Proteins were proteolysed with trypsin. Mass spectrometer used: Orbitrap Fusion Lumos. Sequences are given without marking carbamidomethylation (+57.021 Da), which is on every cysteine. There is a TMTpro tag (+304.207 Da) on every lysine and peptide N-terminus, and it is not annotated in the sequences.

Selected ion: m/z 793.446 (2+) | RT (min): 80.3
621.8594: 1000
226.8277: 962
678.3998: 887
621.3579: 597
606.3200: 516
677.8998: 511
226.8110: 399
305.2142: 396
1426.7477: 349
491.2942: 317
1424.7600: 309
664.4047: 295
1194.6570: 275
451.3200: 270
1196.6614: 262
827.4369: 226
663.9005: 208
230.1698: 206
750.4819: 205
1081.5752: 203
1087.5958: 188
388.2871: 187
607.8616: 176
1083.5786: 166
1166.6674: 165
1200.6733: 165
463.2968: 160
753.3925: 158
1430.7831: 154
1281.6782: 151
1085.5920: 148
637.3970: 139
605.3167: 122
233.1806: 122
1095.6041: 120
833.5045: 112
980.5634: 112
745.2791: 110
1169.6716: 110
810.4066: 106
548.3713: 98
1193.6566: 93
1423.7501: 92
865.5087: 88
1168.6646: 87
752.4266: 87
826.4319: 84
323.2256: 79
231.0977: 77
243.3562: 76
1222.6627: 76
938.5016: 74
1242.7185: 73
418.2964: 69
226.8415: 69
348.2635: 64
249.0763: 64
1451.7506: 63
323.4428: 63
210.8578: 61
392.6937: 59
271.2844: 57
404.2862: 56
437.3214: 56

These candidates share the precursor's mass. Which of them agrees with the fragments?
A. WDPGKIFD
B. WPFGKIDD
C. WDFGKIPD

C, peptide WDFGKIPD. Matches (b and y ions) = 4 for A, 3 for B and 11 for C.

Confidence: confident
Assigned peaks:
y2 231.0977
y5 833.5045
y6 980.5634
y7 1095.6041
b1 491.2942
b2 606.3200
b3 753.3925
b4 810.4066
b5 1242.7185
b5^2+ 621.8594
b6^2+ 678.3998
a1 463.2968
int(FGK) 637.3970
int(FGKI) 750.4819
int(DFGK) 752.4266
tag ion 305.2142